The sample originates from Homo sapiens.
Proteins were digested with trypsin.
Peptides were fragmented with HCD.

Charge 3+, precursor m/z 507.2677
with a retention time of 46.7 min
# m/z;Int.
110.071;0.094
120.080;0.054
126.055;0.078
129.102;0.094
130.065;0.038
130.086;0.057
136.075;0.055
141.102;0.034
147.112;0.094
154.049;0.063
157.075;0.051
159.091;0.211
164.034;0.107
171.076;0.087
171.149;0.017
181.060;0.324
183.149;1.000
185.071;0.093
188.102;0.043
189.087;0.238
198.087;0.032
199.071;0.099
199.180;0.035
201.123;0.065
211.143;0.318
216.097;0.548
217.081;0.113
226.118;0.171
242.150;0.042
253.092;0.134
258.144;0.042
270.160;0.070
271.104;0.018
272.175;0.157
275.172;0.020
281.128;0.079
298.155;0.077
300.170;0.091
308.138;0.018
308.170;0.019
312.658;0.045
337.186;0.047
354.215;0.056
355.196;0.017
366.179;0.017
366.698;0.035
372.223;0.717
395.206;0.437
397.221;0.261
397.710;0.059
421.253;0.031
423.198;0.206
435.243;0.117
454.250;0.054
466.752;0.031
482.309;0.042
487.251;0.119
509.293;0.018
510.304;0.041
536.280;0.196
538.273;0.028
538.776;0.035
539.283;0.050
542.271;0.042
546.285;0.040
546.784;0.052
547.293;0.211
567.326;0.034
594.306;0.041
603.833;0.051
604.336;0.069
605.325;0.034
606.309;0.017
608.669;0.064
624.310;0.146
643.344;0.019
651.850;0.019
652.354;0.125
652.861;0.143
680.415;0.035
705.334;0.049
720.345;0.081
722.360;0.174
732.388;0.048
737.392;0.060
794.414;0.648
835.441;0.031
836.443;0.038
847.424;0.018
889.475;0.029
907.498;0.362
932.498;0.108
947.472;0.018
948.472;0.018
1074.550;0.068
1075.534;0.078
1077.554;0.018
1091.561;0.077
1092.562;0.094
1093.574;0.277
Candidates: {"SQPIWIGLHDPQK picked at isotope +1": "more likely than not", "SQ[Deamidated]PIWIGLHDPQK": "less likely"}
Species: Homo sapiens; Observed mass: 1518.781 Da (M+1 peak)
Peak labels (first sequence): y3 = 372.22 | y7 = 794.41 | b2 = 216.10 | y8 = 907.50 | y9 = 1093.57 | internal PIW = 397.22 | y9++ = 547.29 | imm W = 159.09 | internal GLHD = 423.20 | y5 = 624.31 | y11++ isotope = 652.86 | y11++ = 652.35 | y4 = 487.25 | y11+++ = 435.24 | b2-NH3 = 199.07 | y1 = 147.11 | y1-H2O = 129.10 | imm H = 110.07 | y10++ isotope = 604.34 | y6 = 737.39 | y7++ = 397.71 | y1-NH3 = 130.09 | y3-H2O = 354.22 | y8++ = 454.25 | y10++ = 603.83 | y9-NH3++ isotope = 539.28 | y5++ = 312.66 | a2 = 188.10 | y2-NH3 = 258.14 | b5-H2O = 594.31 | internal PIWI = 510.30 | internal PIWIGL = 680.42 | y9-NH3++ = 538.78 | internal PIWIG = 567.33 | b2-H2O = 198.09 | internal IGLH = 421.25 | y2 = 275.17 | internal GLH = 308.17 | y3-NH3 = 355.20